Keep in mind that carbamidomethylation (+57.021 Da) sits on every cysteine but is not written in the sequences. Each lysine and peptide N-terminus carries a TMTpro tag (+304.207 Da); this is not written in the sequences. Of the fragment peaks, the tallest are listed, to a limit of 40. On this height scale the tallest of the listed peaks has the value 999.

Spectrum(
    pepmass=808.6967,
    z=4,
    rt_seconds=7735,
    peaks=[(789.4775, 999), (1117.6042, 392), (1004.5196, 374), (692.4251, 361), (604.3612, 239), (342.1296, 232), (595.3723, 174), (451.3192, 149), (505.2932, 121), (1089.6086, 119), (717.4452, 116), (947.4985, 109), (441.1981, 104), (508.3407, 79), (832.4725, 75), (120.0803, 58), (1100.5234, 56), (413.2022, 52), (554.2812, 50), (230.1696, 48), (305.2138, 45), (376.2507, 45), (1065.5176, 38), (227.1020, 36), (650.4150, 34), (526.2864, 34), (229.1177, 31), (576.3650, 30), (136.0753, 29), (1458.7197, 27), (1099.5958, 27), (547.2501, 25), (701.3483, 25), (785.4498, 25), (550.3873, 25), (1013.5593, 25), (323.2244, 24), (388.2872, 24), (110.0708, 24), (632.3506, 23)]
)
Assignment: AEVLDDGLPEDVLFGNLDLLPPSGK
How sure: almost certain
Chemical formula: C134[13C]14H237N29[15N]4O46
Calculated mass: 3230.7572 Da
Matched intensity: 89%
Bonds covered: 14 of 24
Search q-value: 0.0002
Protein: Cell cycle and apoptosis regulator protein 2 (Ccar2, Q8VDP4)
Residues: 763-787
Neutral mass: 3230.758 Da
Order not shown by the fragments: P9-D11, V12-L20
Ion assignments: Imm-F = 120.0803; PE internal = 227.1020; EV internal = 229.1177; tag ion = 305.2138; PED internal = 342.1296; b1 = 376.2507; PEDV internal = 441.1981; y1 = 451.3192; b2 = 505.2932; y2 = 508.3407; PEDVL internal = 554.2812; a3 = 576.3650; y3 = 595.3723; b3 = 604.3612; y4 = 692.4251; PEDVLF internal = 701.3483; b4 = 717.4452; y5 = 789.4775; b5 = 832.4725; b6 = 947.4985; b7 = 1004.5196; a8 = 1089.6086; b8-H2O = 1099.5958; b8 = 1117.6042; b11 = 1458.7197

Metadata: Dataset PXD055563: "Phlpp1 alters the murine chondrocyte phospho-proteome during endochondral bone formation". The sample was sourced from Mus musculus. Sample details: material: chondrocytes; extract: total protein (unenriched); fraction: 12. Enzymatic digestion was performed using trypsin. Mass spectrometer used: Orbitrap Fusion Lumos.